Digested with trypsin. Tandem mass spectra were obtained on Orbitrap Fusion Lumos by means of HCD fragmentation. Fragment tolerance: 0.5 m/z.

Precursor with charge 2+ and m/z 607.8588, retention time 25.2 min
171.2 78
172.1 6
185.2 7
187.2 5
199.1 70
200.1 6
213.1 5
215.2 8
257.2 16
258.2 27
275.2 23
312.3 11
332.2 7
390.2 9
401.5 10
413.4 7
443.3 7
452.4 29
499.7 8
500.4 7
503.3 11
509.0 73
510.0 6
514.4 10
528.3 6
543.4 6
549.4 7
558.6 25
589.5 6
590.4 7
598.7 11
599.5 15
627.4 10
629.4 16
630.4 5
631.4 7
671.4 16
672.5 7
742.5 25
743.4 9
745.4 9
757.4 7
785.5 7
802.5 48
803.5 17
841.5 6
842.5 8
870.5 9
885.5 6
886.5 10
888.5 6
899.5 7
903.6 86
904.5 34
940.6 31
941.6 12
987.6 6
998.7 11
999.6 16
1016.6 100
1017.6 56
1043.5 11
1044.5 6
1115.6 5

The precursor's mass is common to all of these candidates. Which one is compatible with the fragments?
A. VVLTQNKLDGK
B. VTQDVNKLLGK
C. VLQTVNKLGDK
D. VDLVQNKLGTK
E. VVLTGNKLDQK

The peptide is VVLTGNKLDQK (E). A count of matched b and y ions gives 11 for A, 7 for B, 3 for C, 4 for D and 17 for E.

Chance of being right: 99%
Peak identities:
ion	m/z
a2	171.2
b2	199.1
y2-H2O	257.2
y2-NH3	258.2
y2	275.2
b3	312.3
y3	390.2
b4	413.4
y8++ or b5-H2O	452.4
y4	503.3
y9++	509.0
y10++	558.6
parent-H2O++	598.7
y5	631.4
y6	745.4
y7-NH3	785.5
y7	802.5
y7 iso1	803.5
y8-H2O	885.5
y8-NH3	886.5
y8	903.6
y8 iso1	904.5
b9	940.6
b9 iso1	941.6
y9-H2O	998.7
y9-NH3	999.6
y9	1016.6
y9 iso1	1017.6
y10	1115.6